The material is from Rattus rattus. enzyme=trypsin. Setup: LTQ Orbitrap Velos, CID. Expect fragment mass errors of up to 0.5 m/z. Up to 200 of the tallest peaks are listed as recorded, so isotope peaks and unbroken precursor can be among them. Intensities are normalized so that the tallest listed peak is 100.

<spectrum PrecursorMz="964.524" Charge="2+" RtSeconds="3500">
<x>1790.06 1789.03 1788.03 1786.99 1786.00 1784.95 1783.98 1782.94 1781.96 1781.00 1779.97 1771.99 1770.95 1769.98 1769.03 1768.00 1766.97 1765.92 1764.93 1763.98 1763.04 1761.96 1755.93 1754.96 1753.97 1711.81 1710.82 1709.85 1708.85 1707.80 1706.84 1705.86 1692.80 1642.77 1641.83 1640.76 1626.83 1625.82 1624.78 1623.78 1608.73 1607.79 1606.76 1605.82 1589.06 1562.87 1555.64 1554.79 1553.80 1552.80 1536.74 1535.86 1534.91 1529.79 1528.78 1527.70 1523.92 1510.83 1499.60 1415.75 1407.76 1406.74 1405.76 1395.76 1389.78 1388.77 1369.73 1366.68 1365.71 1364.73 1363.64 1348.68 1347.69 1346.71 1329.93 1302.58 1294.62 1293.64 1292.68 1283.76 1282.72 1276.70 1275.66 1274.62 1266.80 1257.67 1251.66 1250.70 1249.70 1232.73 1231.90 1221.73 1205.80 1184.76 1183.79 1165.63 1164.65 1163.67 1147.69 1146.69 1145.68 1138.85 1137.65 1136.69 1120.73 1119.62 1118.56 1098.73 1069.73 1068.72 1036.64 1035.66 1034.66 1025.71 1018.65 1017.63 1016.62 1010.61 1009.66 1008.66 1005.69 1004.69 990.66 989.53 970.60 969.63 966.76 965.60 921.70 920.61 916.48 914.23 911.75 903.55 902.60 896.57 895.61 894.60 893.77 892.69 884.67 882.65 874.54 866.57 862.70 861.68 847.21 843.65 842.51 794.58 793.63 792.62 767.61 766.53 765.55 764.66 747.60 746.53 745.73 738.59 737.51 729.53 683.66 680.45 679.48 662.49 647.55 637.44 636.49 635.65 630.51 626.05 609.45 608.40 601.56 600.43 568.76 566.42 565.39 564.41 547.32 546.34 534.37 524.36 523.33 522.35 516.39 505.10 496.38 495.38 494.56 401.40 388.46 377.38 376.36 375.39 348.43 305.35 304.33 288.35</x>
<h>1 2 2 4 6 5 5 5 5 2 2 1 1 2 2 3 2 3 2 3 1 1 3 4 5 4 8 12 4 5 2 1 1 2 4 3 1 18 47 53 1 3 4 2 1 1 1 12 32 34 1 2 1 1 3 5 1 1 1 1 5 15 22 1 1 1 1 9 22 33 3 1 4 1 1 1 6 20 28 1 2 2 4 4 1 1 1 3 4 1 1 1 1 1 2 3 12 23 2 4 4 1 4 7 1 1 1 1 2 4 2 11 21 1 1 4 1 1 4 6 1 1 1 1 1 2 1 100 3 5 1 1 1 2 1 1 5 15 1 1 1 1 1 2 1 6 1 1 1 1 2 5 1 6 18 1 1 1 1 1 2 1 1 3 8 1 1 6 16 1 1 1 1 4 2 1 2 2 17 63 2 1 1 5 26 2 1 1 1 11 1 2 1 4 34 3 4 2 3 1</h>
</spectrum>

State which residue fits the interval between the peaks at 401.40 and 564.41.
The gap comes to 163.01. The residue that fits is tyrosine (Y), residue mass 163.06.

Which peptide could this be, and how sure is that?
[+304.2054]-AFLEENQLDYIIR
How sure: confident, 99%
Lower-ranked matches: none found

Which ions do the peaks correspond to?
  401.40 y3 +IIR
  564.41 y4 +Y
  679.48 y5 +D
  792.62 y6 +L
  920.61 y7 +Q
  1034.66 y8 +N
  1163.67 y9 +E
  1292.68 y10 +E
  1405.76 y11 +L
  1552.80 y12 +F
  376.36 b1 +[+304.2054]-A
  523.33 b2 +F
  636.49 b3 +L
  765.55 b4 +E
  894.60 b5 +E
  1008.66 b6 +N
  1136.69 b7 +Q
  1249.70 b8 +L
  1364.73 b9 +D
  1753.97 b12 +YII
  903.55 y7-NH3
  1017.63 y8-NH3
  1145.68 y9-H2O
  1274.62 y10-H2O
  1388.77 y11-NH3
  1535.86 y12-NH3
  990.66 b6-H2O
  1119.62 b7-NH3
  1346.71 b9-H2O
  1347.69 b9-NH3
  495.38 a2
  608.40 a3
  737.51 a4
  866.57 a5
  377.38 b1 isotope
  524.36 b2 isotope
  565.39 y4 isotope
  637.44 b3 isotope
  680.45 y5 isotope
  766.53 b4 isotope
  793.63 y6 isotope
  895.61 b5 isotope
  921.70 y7 isotope
  1009.66 b6 isotope
  1018.65 y8-NH3 isotope
  1035.66 y8 isotope
  1120.73 b7-NH3 isotope
  1137.65 b7 isotope
  1164.65 y9 isotope
  1250.70 b8 isotope
  1293.64 y10 isotope
  1348.68 b9-NH3 isotope
  1365.71 b9 isotope
  1389.78 y11-NH3 isotope
  1406.74 y11 isotope
  1536.74 y12-NH3 isotope
  1553.80 y12 isotope
  1754.96 b12 isotope

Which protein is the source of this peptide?
Serine/threonine-protein phosphatase 5 (Ppp5c, P53042, Rattus norvegicus), residues 413 to 425 (other genes whose proteins hold it: 1).

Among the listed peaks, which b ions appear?
b1, b2, b3, b4, b5, b6, b7, b8, b9 and b12.

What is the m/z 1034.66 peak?
The identity of the m/z 1034.66 peak is y8: the last 8 residues (NQLDYIIR), charge 1+.